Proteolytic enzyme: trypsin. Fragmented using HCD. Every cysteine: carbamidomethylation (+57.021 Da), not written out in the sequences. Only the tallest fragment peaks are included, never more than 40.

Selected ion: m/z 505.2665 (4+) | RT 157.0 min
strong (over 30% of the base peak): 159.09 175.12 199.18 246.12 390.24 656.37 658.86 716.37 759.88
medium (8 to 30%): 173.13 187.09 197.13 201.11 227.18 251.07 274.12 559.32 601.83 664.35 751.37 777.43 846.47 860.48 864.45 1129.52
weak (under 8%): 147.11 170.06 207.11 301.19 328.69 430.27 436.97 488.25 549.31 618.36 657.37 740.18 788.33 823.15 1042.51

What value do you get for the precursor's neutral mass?
Result 2017.037 Da; calc: (m/z − 1.00728) × 4.

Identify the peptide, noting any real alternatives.
LLSWSDNWREILDSKR
Confidence: high

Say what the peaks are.
175.12 [y1] | 390.24 [y3] | 618.36 [y5] | 860.48 [y7] | 601.83 [y9 2+] | 658.86 [y10 2+] | 716.37 [y11 2+] | 759.88 [y12 2+] | 227.18 [b2] | 488.25 [y4-NH3] | 751.37 [y12-NH3 2+] | 199.18 [a2] | 246.12 [SW-CO internal] | 274.12 [SW internal] | 159.09 [W immonium]

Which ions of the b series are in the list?
b2.

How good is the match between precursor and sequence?
We calculate m/z 505.2668, so the error is -0.6 ppm.

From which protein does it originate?
5'(3')-deoxyribonucleotidase, cytosolic type (NT5C, Q8TCD5), residues 180 to 195.

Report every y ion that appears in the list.
y1, y3, y5, y7, y9, y10, y11 and y12.